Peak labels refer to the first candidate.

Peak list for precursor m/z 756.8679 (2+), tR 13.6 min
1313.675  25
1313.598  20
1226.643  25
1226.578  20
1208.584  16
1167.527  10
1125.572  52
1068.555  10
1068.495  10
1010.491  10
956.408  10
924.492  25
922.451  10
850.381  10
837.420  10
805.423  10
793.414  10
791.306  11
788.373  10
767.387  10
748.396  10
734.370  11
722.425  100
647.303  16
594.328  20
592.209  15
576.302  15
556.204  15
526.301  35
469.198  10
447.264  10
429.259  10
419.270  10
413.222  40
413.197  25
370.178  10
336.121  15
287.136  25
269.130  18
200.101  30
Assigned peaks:
413.222	y3+ +HEK
526.301	y4+ +L
722.425	y6+ +PV
924.492	y8+ +SD
1125.572	y11+ +GGS
1226.578	y12+ +T
200.101	b2+ +AQ
287.136	b3+ +S
791.306	b9+
1208.584	y12-H2O+
269.130	b3-H2O+
370.178	b4-H2O+
Call: AQSTGGSSDPVLHEK (99%)
Calculated mass: 1511.7216 Da; Error: -0.2 ppm; Backbone bonds with an ion: 7 of 14; Stretches of unproven order: A1-Q2, G5-S7, S8-D9, P10-V11, H13-K15

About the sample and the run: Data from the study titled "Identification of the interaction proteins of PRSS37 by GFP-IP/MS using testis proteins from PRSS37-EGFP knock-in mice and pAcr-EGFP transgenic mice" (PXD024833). The sample was sourced from Mus musculus. Experimental condition: material: testis; genotype: pAcr-EGFP transgenic; extract: anti-GFP immunoprecipitation. Peptides were generated by digestion with trypsin. Acquisition was done on TripleTOF 5600.